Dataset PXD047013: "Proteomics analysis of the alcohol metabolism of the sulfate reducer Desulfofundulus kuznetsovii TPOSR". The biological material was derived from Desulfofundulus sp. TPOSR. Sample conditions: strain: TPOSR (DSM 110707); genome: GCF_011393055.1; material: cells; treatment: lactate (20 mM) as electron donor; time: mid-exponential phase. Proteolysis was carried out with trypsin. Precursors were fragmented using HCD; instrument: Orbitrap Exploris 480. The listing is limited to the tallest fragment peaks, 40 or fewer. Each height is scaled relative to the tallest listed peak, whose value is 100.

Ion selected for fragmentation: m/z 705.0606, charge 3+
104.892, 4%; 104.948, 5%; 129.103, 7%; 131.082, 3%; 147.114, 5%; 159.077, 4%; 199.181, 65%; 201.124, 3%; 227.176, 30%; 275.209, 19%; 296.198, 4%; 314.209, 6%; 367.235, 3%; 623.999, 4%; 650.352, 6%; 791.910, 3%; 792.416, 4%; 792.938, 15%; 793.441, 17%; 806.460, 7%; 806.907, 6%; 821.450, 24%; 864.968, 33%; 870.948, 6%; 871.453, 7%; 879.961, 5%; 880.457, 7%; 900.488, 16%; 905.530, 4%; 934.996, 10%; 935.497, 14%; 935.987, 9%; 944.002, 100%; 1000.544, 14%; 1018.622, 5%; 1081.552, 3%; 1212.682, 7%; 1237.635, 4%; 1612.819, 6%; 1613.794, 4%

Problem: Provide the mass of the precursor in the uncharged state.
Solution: (m/z − 1.00728) × 3 = 2112.160 Da.

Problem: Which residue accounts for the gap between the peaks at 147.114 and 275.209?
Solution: The observed gap, 128.095, agrees with the residue mass of lysine (K), 128.095.

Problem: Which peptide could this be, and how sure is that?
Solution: {"ILSASGPFQGHLVRPYDKK": "99%"}

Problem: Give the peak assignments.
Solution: y1-H2O = 129.10, internal-SA-CO = 131.08, y1 = 147.11, internal-SA = 159.08, a2 = 199.18, internal-LS = 201.12, b2 = 227.18, y2 = 275.21, b3-H2O = 296.20, b3 = 314.21, b4-H2O = 367.24, y5 = 650.35, y13++ = 792.94, y13++ iso1 = 793.44, y6 = 806.46, y14++ = 821.45, y15++ = 864.97, y16++ = 900.49, y7 = 905.53, y17-H2O++ = 935.00, y17-NH3++ = 935.50, y17++ = 944.00, y18++ = 1000.54, y8 = 1018.62, y10 = 1212.68

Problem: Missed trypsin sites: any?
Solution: 1; cleavage was missed after K18.

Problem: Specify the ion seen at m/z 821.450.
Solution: m/z: 821.450 | Ion: y14++ | Description: the last 14 residues (GPFQGHLVRPYDKK), charge 2+

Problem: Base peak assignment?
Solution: m/z 944.002 is assigned as y17++, that is, the last 17 residues (SASGPFQGHLVRPYDKK), charge 2+.

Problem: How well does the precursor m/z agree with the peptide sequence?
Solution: The error is +5.7 ppm relative to the theoretical m/z of 705.0566.